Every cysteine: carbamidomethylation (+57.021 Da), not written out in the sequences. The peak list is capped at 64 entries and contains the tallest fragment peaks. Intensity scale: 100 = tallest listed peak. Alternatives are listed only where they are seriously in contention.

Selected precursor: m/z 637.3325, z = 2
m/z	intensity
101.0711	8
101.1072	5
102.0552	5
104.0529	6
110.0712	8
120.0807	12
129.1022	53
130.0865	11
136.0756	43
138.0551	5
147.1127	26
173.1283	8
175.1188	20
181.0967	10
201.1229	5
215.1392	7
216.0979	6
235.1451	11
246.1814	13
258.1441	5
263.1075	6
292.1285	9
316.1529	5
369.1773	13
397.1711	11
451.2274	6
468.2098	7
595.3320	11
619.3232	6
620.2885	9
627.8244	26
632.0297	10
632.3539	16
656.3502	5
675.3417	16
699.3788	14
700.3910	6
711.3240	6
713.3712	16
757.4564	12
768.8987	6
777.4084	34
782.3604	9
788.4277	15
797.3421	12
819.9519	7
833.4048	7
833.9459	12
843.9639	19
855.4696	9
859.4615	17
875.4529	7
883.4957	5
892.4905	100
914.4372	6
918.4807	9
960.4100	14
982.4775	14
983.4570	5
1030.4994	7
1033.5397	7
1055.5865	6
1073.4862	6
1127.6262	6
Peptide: QDGIAINSGLER at M+1
Estimated probability: 85%
Could also be: something unlisted - 15%
Modifications: none
Calculated monoisotopic mass: 1271.6470 Da
Intensity explained: 17%
Cleavages seen: 4 of 11
Residues whose order the peaks leave open: Q1-I4, N7-E11
Interpreted peaks:
* 175.1188 = y1 +R
* 675.3417 = y6
* 788.4277 = y7 +I
* 859.4615 = y8 +A
* 397.1711 = b4-NH3
* 468.2098 = b5-NH3
* 782.3604 = b8-NH3
* 101.0711 = a1
* 216.0979 = a2
* 627.8244 = precursor-H2O^2
* 102.0552 = Imm-E

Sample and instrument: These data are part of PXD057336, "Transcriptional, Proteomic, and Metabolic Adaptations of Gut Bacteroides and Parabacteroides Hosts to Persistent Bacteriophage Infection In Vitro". The proteins were cleaved with trypsin. Acquired on Orbitrap Exploris 480 with HCD.